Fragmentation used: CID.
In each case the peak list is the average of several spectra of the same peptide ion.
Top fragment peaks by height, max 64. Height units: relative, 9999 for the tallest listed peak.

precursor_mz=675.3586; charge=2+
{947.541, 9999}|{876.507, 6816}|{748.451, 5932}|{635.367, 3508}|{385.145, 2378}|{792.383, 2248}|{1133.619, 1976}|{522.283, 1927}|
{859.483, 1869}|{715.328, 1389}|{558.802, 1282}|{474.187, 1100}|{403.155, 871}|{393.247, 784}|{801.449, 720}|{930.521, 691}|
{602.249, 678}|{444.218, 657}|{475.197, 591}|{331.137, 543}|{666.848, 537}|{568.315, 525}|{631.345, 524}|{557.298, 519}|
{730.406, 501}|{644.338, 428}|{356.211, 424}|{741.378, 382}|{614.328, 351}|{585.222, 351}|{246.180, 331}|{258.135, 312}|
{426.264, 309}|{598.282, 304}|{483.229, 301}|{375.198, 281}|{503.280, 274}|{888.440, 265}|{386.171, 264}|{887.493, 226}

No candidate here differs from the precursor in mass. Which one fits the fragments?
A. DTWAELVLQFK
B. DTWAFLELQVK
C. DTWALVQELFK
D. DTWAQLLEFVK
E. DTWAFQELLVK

Answer: D

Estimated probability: 99%
Peaks accounted for: y2 (246.180), internal LLE (356.211), b3-18 (385.145), internal WAQ (386.171), y3 (393.247), b3 (403.155), internal AQLL (426.264), b4 (474.187), b4 isotope (475.197), internal LLEF (503.280), y4 (522.283), y9-17^2+ (558.802), b5-17 (585.222), b5 (602.249), y5 (635.367), b6 (715.328), y6 (748.451), y7-17 (859.483), y7 (876.507), y8-17 (930.521), y8 (947.541), y9 (1133.619)